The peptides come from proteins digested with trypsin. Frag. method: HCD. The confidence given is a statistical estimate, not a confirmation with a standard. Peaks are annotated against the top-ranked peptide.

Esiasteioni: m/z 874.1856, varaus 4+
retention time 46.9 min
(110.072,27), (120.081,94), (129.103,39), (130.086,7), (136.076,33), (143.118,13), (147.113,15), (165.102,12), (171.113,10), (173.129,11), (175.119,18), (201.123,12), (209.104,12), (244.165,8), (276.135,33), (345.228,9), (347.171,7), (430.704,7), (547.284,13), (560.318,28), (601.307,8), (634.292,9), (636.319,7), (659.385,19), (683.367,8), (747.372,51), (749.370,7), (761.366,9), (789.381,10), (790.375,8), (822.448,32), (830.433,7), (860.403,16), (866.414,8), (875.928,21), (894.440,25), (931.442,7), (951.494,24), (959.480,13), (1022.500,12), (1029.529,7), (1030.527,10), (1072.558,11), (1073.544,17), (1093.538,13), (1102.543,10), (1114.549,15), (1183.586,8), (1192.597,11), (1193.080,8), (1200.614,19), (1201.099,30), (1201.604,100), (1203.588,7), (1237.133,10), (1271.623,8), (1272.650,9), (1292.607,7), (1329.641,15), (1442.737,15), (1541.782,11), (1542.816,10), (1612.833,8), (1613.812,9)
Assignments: 175.119 y1 | 345.228 y3 | 560.318 y5 | 659.385 y6 | 822.448 y7 | 951.494 y8 | 1114.549 y9 | 1201.604 y10 | 601.307 y10^2+ | 1329.641 y11 | 1442.737 y12 | 1541.782 y13 | 1612.833 y14 | 1073.544 y19^2+ | 1201.099 y22^2+ | 634.292 b6 | 747.372 b7 | 894.440 b8 | 1022.500 b9 | 1093.538 b10 | 1183.586 y10-18 | 1192.597 y22-17^2+ | 143.118 int(AV-28) | 171.113 int(AV) | 173.129 int(SL-28) | 201.123 int(SL) | 209.104 int(HA) | 276.135 int(FQ) | 347.171 int(FQA) | 110.072 imm H | 120.081 imm F | 136.076 imm Y
What it could be: {"KGM(ox)VDSLFQAPTGTGTHHAVLQSYEYVSQGLR": 0.99}
Mass error: +1.1 ppm | Explained intensity: 68% | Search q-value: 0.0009 | Measured neutral mass: 3492.713 Da | Residues whose order the peaks leave open: K1-S6, P11-G13, T14-H18, S28-Q29, G30-L31